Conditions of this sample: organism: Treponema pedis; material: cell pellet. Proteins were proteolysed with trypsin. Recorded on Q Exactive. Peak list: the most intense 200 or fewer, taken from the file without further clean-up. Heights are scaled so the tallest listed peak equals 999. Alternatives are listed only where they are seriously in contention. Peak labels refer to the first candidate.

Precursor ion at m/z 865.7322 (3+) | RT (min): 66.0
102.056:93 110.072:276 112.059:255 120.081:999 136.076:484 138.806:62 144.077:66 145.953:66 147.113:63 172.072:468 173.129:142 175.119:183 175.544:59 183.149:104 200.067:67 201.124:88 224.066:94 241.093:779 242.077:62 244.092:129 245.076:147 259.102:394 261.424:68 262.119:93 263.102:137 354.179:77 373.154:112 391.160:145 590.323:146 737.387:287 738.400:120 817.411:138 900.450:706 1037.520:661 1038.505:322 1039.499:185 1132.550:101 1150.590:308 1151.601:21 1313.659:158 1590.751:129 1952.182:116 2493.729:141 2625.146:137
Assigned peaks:
y1: 175.119
y5: 590.323
y6: 737.387
y7: 900.450
y8: 1037.520
y9: 1150.590
y10: 1313.659
b2: 172.072
b3: 259.102
b3-18: 241.093
b3-17: 242.077
b4-18: 354.179
a2: 144.077
internal-SL-28: 173.129
internal-SL: 201.124
internal-EN: 244.092
internal-DE: 245.076
internal-NF: 262.119
internal-FD: 263.102
internal-ENF: 391.160
imm. E: 102.056
imm. H: 110.072
imm. F: 120.081
imm. Y: 136.076
y9+i: 1151.601
Top hit: NGSLFDEENFEYIHYFTQSVR 90%
Formula: C118H163N29O38 | Monoisotopic mass: 2594.1714 Da | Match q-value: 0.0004 | Stretches of unproven order: N1-G2, L4-E11, T17-V20